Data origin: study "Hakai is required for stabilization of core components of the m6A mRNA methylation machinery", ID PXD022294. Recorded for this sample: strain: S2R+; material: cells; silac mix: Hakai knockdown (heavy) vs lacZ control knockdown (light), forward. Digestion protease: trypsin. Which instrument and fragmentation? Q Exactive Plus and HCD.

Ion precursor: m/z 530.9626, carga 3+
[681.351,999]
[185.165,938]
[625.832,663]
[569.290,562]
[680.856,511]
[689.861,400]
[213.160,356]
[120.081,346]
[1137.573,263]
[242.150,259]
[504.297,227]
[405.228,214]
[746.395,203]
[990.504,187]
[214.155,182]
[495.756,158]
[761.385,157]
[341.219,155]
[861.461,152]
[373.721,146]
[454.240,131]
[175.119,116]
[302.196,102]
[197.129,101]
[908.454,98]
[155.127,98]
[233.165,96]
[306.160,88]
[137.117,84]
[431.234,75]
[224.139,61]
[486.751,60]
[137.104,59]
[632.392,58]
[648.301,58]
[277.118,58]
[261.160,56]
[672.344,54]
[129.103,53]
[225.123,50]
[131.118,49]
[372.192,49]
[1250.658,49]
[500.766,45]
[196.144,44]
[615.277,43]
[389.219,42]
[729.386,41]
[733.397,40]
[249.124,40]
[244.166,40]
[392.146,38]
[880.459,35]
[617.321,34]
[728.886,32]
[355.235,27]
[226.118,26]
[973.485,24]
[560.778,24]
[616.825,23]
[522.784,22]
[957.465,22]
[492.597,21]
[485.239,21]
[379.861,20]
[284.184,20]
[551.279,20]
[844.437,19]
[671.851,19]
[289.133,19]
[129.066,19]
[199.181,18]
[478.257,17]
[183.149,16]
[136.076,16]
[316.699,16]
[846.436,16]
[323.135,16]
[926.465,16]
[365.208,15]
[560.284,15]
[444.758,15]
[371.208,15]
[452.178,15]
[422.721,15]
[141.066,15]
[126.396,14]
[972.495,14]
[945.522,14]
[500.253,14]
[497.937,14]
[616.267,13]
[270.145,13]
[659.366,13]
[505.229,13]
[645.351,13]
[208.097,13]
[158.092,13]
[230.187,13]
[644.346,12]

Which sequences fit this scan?
VLQLFEDNKVVMR - 99%

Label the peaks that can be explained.
175.12	y1
306.16	y2
405.23	y3
504.30	y4
632.39	y5
316.70	y5 2+
373.72	y6 2+
861.46	y7
431.23	y7 2+
990.50	y8
495.76	y8 2+
1137.57	y9
569.29	y9 2+
1250.66	y10
625.83	y10 2+
689.86	y11 2+
497.94	y12 3+
213.16	b2
341.22	b3
158.09	y1-NH3
289.13	y2-NH3
365.21	y6-NH3 2+
844.44	y7-NH3
422.72	y7-NH3 2+
972.50	y8-H2O
973.49	y8-NH3
486.75	y8-H2O 2+
560.28	y9-H2O 2+
560.78	y9-NH3 2+
616.83	y10-H2O 2+
617.32	y10-NH3 2+
680.86	y11-H2O 2+
681.35	y11-NH3 2+
185.17	a2
214.16	internal LQ-CO
233.17	internal LF-CO
242.15	internal LQ
249.12	internal FE-CO
261.16	internal LF
277.12	internal FE
355.24	internal LQL
389.22	internal QLF
392.15	internal FED
505.23	internal LFED
120.08	imm F